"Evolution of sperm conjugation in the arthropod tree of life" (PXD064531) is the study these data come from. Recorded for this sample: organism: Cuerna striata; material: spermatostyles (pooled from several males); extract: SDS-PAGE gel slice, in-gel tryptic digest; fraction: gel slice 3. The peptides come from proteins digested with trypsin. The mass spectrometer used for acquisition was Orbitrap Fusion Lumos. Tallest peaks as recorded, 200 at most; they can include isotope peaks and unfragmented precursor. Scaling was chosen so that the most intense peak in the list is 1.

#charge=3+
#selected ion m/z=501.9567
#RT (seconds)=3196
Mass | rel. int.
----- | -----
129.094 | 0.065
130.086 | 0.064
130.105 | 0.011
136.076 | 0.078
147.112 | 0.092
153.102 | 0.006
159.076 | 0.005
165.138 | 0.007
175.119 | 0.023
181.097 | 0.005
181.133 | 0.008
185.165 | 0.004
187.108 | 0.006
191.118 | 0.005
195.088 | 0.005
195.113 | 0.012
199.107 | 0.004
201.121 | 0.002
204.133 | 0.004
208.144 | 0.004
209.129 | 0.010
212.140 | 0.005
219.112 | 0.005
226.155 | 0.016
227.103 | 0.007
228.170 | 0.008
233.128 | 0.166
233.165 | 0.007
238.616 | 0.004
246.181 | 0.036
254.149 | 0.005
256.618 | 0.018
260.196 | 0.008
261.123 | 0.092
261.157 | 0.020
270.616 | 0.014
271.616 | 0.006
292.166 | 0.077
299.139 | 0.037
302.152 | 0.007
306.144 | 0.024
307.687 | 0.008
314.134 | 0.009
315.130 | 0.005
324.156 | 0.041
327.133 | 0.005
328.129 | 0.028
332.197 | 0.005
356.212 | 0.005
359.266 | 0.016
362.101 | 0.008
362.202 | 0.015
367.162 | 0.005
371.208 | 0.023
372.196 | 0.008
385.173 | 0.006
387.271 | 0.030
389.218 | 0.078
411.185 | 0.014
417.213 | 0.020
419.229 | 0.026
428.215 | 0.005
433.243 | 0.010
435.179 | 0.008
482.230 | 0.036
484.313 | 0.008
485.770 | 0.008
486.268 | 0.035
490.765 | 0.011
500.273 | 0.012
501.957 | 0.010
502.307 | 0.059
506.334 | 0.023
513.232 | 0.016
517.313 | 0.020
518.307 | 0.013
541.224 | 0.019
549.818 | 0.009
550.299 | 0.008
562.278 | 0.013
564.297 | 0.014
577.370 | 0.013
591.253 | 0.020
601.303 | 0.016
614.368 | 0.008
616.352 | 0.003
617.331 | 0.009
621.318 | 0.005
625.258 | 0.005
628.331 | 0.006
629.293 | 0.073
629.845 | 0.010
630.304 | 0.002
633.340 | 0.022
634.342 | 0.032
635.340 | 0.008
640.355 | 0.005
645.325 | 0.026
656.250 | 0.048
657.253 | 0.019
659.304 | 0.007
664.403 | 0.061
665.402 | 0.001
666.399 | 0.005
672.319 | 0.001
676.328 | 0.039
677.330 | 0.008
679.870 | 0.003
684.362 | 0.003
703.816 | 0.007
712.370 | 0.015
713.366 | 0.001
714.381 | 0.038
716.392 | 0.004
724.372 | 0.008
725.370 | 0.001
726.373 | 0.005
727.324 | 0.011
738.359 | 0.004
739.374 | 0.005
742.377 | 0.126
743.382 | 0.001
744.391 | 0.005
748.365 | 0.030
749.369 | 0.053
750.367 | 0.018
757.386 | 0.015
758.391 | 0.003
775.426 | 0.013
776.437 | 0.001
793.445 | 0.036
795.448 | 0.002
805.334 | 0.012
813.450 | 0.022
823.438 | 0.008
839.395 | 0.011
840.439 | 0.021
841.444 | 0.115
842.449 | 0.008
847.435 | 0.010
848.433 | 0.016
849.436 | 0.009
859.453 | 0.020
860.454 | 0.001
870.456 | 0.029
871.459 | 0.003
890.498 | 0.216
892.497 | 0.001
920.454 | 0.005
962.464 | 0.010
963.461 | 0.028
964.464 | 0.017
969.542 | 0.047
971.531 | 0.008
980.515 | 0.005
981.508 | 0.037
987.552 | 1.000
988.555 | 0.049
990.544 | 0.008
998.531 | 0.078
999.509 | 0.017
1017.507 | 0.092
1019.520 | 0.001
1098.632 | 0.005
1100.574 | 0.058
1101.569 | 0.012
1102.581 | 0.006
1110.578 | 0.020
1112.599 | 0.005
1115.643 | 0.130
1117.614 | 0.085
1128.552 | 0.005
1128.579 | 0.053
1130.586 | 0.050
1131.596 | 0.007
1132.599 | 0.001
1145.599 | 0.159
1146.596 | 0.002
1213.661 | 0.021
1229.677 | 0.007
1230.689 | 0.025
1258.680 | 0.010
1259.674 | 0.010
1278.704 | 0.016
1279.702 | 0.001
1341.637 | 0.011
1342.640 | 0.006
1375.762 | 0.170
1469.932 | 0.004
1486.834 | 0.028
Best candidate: KPYKPPESAFLVK (confidence 99%)
Modified residues: none
Elemental formula: C73H114N16O18
Calculated monoisotopic mass: 1502.8497 Da
Error: -0.9 ppm
Bond coverage: 12 of 12
Measured neutral mass: 1502.848 Da
Stretches of unproven order: none
Explained peaks: 130.09 y_1-NH3 | 136.08 imm Y | 147.11 y_1 | 159.08 int SA | 191.12 int AF-CO | 195.11 b_3++ | 199.11 int PE-CO | 208.14 b_2-H2O | 209.13 b_2-NH3 | 219.11 int AF | 226.16 b_2 | 227.10 int PE | 228.17 y_2-H2O | 233.13 int PY-CO | 233.17 int FL-CO | 246.18 y_2 | 261.12 int PY | 261.16 int FL | 292.17 int YK | 306.14 int SAF | 307.69 b_5++ | 314.13 int PES | 324.16 int PPE | 332.20 int AFL | 356.21 b_6++ | 359.27 y_3 | 371.21 b_3-H2O | 385.17 int PESA | 389.22 b_3 | 411.19 int PPES | 419.23 int SAFL | 485.77 y_9-NH3++ | 486.27 int PYKP | 490.77 b_9-H2O++ | 501.96 parent+++ | 506.33 y_4 | 517.31 b_4 | 549.82 y_10-NH3++ | 564.30 b_10-H2O++ | 577.37 y_5 | 614.37 b_5 | 629.29 int PPESAF | 629.85 b_11++ | 645.33 int PESAFL | 664.40 y_6 | 665.40 y_6 M+1 | 679.87 y_12-NH3++ | 712.37 int PYKPPE | 793.45 y_7 | 823.44 b_7-NH3 | 890.50 y_8 | 969.54 y_9-H2O | 980.52 b_9-H2O | 981.51 b_9-NH3 | 987.55 y_9 | 988.56 y_9 M+1 | 998.53 b_9 | 1115.64 y_10 | 1128.58 b_10-NH3 | 1145.60 b_10 | 1146.60 b_10 M+1 | 1230.69 a_11 | 1258.68 b_11 | 1259.67 b_11 M+1 | 1278.70 y_11 | 1279.70 y_11 M+1 | 1375.76 y_12